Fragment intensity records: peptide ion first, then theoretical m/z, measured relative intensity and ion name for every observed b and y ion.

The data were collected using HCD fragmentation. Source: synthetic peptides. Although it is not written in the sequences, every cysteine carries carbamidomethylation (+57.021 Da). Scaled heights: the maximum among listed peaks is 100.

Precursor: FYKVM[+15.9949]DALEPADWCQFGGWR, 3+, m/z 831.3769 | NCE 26
175.119 7 y1
311.139 1 b2
361.198 3 y2
418.220 7 y3
436.205 7 b7²⁺
455.703 5 y7²⁺
475.241 23 y4
492.747 3 b8²⁺
538.302 3 b4
548.743 6 y8²⁺
557.268 7 b9²⁺
605.794 3 b10²⁺
622.310 20 y5
685.338 3 b5
690.301 100 y11²⁺
698.826 1 b12²⁺
750.368 23 y6
754.822 6 y12²⁺
791.866 4 b13²⁺
800.365 4 b6
871.402 10 b7
910.399 31 y7
984.486 16 b8
1096.478 18 y8
1113.529 41 b9
1211.505 15 y9
1281.618 1 b11
1282.542 6 y10
1379.595 22 y11
1396.645 5 b12

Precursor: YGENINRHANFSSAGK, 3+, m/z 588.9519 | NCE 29
147.113 43 y1
204.134 24 y2
221.092 18 b2
275.171 6 y3
362.203 8 y4
449.235 8 y5
492.736 14 b8²⁺
528.255 21 b9²⁺
577.262 26 b5
585.276 16 b10²⁺
594.797 38 y11²⁺
651.339 27 y12²⁺
658.810 11 b11²⁺
691.305 10 b6
702.326 18 b12²⁺
708.361 45 y13²⁺
710.347 19 y7
745.842 13 b13²⁺
772.882 53 y14²⁺
781.384 26 y8
801.393 100 y15²⁺
809.871 19 b15²⁺
918.443 9 y9

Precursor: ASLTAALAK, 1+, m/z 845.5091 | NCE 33
147.113 23 y1
159.076 4 b2
218.150 42 y2
272.160 7 b3
331.234 73 y3
373.208 38 b4
402.271 76 y4
444.245 65 b5
473.308 45 y5
515.282 100 b6
574.356 31 y6
628.366 34 b7
687.440 11 y7
699.404 11 b8
774.472 4 y8